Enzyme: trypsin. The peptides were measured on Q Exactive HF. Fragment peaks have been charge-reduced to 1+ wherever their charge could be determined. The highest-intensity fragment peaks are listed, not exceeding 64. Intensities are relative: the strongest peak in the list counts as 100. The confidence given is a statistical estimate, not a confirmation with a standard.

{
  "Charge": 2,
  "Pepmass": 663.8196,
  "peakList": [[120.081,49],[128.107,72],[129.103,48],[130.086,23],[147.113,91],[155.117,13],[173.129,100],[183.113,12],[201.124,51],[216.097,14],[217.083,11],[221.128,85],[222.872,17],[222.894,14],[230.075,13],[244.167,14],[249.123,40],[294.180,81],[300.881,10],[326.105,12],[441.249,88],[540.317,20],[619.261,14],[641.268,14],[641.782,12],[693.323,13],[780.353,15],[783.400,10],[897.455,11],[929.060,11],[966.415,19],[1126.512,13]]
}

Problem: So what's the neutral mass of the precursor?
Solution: That works out to 1325.625 Da: (m/z − 1.00728) × 2.

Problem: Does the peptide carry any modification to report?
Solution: The answer is no.

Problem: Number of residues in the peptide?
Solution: 11 residues.

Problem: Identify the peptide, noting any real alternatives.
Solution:
* VTDNNNEVFFK - 99%

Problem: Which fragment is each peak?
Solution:
120.081 → immonium F
129.103 → y_1-H2O
130.086 → y_1-NH3
147.113 → y_1
173.129 → a_2
183.113 → b_2-H2O
201.124 → b_2
217.083 → internal TD
230.075 → internal DN
294.180 → y_2
441.249 → y_3
540.317 → y_4
783.400 → y_6
897.455 → y_7
1126.512 → y_9